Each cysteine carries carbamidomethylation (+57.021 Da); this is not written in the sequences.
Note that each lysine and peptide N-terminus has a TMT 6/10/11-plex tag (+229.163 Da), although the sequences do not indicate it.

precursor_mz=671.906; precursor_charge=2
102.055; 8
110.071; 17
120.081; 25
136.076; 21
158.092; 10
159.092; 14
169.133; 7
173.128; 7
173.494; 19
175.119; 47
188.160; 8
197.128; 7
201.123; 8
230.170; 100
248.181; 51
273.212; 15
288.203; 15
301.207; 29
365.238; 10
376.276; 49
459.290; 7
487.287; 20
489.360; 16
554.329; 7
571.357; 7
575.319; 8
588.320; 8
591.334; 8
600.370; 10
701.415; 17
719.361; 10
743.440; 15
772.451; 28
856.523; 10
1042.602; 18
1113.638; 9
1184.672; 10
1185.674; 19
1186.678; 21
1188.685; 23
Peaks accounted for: y1-17 (158.092) | imm W (159.092) | y1 (175.119) | whole tag (230.170) | a1 (273.212) | y2 (288.203) | b1 (301.207) | a2 (459.290) | b2 (487.287) | y5-17 (554.329) | y5 (571.357) | b3 (600.370) | b4 (701.415) | y7 (743.440) | b5 (772.451) | y8 (856.523) | y9 (1042.602)
Putative peptide: AWITAPVSLR [secure]
Formula: C60[13C]4H104N15[15N]O15
Calculated monoisotopic mass: 1341.7972 Da
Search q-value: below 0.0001
Residues the ladder does not order: P6-S8

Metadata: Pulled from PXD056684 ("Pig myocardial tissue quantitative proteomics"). Organism(s): Sus scrofa domesticus. Proteolytic enzyme: trypsin. Mass spectrometer Orbitrap Fusion, fragmentation HCD.